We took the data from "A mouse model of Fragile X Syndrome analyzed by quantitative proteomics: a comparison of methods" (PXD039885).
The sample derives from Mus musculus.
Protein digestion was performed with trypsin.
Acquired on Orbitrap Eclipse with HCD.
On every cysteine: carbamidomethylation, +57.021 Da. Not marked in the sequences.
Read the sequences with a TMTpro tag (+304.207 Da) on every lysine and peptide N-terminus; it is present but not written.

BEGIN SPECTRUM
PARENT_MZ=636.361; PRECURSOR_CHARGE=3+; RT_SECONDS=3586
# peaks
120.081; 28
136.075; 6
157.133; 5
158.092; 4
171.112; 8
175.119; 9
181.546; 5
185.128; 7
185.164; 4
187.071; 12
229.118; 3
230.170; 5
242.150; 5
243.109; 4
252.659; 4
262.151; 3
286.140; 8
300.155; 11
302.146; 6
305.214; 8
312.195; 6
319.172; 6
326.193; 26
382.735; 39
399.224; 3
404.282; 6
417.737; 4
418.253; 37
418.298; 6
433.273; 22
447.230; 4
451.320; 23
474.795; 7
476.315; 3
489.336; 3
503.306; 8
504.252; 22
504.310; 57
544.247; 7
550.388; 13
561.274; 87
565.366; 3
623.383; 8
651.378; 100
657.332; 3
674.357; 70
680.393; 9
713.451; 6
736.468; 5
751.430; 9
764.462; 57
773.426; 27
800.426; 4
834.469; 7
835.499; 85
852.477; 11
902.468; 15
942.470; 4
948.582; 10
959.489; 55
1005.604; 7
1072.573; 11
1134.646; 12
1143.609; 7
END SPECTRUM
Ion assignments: 175.119 = y1; 262.151 = y2; 319.172 = y3; 447.230 = y4; 504.252 = y5; 561.274 = y6; 674.357 = y7; 773.426 = y8; 902.468 = y9; 959.489 = y10; 1072.573 = y11; 1143.609 = y12; 433.273 = b1; 504.310 = b2; 651.378 = b3; 764.462 = b4; 835.499 = b5; 948.582 = b6; 1005.604 = b7; 1134.646 = b8; 158.092 = y1-17; 302.146 = y3-17; 544.247 = y6-17; 657.332 = y7-17; 942.470 = y10-17; 476.315 = a2; 623.383 = a3; 736.468 = a4; 157.133 = int LA-28; 171.112 = int LG; 185.128 = int LA; 187.071 = int GE; 229.118 = int EV; 242.150 = int ALG; 243.109 = int GGQ; 286.140 = int GEV; 300.155 = int LGE; 399.224 = int LGEV; 120.081 = immonium F; 305.214 = tag ion
ID: QAFLALGEVIGGQGSR
Probability: 99%
Chemical formula: C78[13C]7H140N22[15N]2O25
Theoretical neutral mass: 1906.0597 Da
Intensity explained: 76%
Bonds covered: 15 of 15
Protein's organism: Mus musculus